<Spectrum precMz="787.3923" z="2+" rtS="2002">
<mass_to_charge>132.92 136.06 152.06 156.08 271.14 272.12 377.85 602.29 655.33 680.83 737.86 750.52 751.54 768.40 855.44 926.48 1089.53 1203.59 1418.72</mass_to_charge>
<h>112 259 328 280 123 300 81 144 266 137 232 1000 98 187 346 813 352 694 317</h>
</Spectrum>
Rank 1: VDGVNYASITRNQH
Confidence: high, 99%
Also possible: n/a
Modified residues: none; Molecular formula: C66H104N22O23; Calculated monoisotopic mass: 1572.7645 Da; Error: +3.5 ppm; Matched intensity: 67%; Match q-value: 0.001; From protein: Cathepsin Z (CTSZ, Q9UBR2)
Assignments: y(1) = 156.08, y(5) = 655.33, y(6) = 768.40, y(7) = 855.44, y(8) = 926.48, y(9) = 1089.53, y(10) = 1203.59, y(10)^2 = 602.29, y(13)^2 = 737.86, b(3) = 272.12, b(13) = 1418.72, internal GVN = 271.14

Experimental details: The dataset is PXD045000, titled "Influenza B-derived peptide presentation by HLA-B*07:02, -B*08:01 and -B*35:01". The sample is from Homo sapiens. Recorded for this sample: strain: C1R.B*35:01; material: B-lymphoblastoid cells; genotype: transfected with HLA-B*35:01; treatment: uninfected; extract: HLA class I peptides immunopurified with W6/32 antibody; fraction: pool 3. Keep in mind that nobody digested this sample with a protease before measuring it. Recorded on Q Exactive.